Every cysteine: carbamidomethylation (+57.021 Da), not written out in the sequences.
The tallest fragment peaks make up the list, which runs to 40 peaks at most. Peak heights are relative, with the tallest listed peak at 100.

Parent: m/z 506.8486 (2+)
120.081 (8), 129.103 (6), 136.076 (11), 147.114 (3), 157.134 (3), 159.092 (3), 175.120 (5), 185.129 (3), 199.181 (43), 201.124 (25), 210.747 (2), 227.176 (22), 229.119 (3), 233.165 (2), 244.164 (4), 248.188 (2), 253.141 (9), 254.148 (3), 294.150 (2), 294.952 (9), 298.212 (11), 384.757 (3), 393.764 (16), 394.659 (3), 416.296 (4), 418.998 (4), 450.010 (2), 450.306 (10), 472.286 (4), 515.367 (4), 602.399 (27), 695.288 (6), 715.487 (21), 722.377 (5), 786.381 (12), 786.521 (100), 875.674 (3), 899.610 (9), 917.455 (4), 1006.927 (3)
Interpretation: IIALSVKIR, 0.99
Modifications: none
Molecular formula: C47H89N13O11
Calculated monoisotopic mass: 1011.6805 Da
Precursor mass error: +2.2 ppm
Bond coverage: 7 of 8
Observed mass: 1011.683 Da
Peaks accounted for:
y7	786.521
a2	199.181
y5	602.399
int(LS)	201.124
b2	227.176
y6	715.487
y7^2	393.764
b3	298.212
y8^2	450.306
y8	899.610
y1	175.120
y4	515.367
y3	416.296
int(IA)	185.129
y7-H2O^2	384.757
int(IA-CO)	157.134

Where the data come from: Origin (species): Homo sapiens. Peptides were generated by digestion with trypsin. Precursors were fragmented using HCD.